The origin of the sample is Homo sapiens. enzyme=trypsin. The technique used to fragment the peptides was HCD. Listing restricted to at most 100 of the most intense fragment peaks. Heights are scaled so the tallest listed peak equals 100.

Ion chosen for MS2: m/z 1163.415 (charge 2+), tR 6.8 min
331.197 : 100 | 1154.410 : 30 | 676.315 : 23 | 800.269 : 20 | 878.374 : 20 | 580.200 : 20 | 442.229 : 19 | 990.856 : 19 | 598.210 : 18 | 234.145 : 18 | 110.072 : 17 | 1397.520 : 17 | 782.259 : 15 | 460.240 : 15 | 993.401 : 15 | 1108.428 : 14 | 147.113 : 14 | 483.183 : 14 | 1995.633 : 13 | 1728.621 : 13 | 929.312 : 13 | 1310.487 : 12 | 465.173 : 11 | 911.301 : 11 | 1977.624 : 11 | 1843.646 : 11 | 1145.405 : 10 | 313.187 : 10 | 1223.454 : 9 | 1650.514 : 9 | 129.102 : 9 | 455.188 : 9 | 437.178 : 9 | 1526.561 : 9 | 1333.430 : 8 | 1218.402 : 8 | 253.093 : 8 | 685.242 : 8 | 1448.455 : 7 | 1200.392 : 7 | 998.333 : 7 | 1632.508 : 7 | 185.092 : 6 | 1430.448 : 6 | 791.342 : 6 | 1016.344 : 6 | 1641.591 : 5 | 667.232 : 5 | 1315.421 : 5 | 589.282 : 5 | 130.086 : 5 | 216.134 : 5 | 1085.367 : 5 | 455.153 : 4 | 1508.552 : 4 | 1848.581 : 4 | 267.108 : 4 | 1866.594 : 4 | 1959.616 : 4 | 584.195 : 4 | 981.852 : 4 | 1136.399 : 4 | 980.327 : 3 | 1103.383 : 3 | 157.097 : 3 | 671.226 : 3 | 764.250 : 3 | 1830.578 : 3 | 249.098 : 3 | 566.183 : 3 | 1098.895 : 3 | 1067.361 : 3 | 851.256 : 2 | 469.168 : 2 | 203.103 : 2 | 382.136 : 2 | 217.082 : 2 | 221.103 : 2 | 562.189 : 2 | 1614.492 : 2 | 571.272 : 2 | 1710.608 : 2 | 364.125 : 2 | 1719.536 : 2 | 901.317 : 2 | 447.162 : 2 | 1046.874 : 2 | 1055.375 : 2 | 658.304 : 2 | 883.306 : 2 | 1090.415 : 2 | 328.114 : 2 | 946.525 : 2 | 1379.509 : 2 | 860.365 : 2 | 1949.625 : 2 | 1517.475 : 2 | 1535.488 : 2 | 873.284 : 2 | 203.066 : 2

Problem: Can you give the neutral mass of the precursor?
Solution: Evaluating 2 × (m/z − 1.00728) gives 2324.815 Da.

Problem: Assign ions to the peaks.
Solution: 147.113 (y_1); 234.145 (y_2); 331.197 (y_3); 460.240 (y_4); 589.282 (y_5); 676.315 (y_6); 791.342 (y_7); 878.374 (y_8); 993.401 (y_9); 1108.428 (y_10); 1223.454 (y_11); 1310.487 (y_12); 1397.520 (y_13); 1526.561 (y_14); 1641.591 (y_15); 1728.621 (y_16); 1843.646 (y_17); 990.856 (y_18^2+); 1055.375 (y_19^2+); 1098.895 (y_20^2+); 217.082 (b_2); 483.183 (b_4); 598.210 (b_5); 685.242 (b_6); 800.269 (b_7); 929.312 (b_8); 1016.344 (b_9); 1103.383 (b_10); 1218.402 (b_11); 1333.430 (b_12); 1448.455 (b_13); 1535.488 (b_14); 1650.514 (b_15); 1866.594 (b_17); 1995.633 (b_18); 129.102 (y_1-18); 130.086 (y_1-17); 216.134 (y_2-18); 313.187 (y_3-18); 442.229 (y_4-18); 571.272 (y_5-18); 658.304 (y_6-18); 860.365 (y_8-18); 1090.415 (y_10-18); 1379.509 (y_13-18); 1508.552 (y_14-18); 1710.608 (y_16-18); 981.852 (y_18-18^2+); 1046.874 (y_19-17^2+); 328.114 (b_3-18); 465.173 (b_4-18); 580.200 (b_5-18); 782.259 (b_7-18); 911.301 (b_8-18); 1085.367 (b_10-18); 1200.392 (b_11-18); 1315.421 (b_12-18); 1430.448 (b_13-18); 1517.475 (b_14-18); 1632.508 (b_15-18); 1719.536 (b_16-18); 1848.581 (b_17-18); 1977.624 (b_18-18); 455.188 (a_4); 901.317 (a_8); 1154.410 (p-18^2+); 157.097 (int. PS-28); 185.092 (int. PS); 203.066 (int. DS); 249.098 (int. EH-18); 253.093 (int. HD); 267.108 (int. EH); 364.125 (int. EHD-18); 382.136 (int. EHD); 455.153 (int. HDSD); 469.168 (int. SEHD); 110.072 (immonium H)

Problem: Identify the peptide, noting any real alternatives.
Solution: ESEHDSDESSDDDSDSEEPSK - 99%

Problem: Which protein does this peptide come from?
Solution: Receptor-type tyrosine-protein phosphatase C (PTPRC, P08575), residues 996 to 1016.